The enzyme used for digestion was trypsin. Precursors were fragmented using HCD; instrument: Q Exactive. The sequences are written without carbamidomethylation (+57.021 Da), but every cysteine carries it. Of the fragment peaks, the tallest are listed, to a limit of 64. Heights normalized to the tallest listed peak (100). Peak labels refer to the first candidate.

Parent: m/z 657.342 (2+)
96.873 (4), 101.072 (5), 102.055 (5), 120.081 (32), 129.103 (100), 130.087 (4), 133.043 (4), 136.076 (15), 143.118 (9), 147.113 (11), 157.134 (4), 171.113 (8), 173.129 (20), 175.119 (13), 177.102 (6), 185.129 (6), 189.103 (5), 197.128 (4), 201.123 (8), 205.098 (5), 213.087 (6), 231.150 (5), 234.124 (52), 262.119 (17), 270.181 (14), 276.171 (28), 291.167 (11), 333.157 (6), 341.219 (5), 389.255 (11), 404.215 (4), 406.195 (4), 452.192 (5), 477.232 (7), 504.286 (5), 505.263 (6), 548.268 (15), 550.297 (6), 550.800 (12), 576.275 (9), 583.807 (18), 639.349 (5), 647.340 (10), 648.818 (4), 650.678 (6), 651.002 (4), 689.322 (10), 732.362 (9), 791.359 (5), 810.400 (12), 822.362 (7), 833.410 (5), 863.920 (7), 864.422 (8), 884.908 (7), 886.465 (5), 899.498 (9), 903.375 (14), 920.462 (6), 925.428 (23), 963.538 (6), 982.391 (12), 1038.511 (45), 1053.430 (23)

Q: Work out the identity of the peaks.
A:
- 120.081: Imm-F
- 129.103: y1-H2O
- 130.087: y1-NH3
- 136.076: Imm-Y
- 147.113: y1
- 276.171: b2
- 291.167: y3
- 389.255: b3
- 406.195: y4
- 477.232: y5
- 504.286: b4
- 548.268: y6
- 583.807: y11++
- 647.340: y7
- 810.400: y8
- 925.428: y9
- 1038.511: y10

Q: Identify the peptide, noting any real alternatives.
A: FKLDYVAADGSK - confident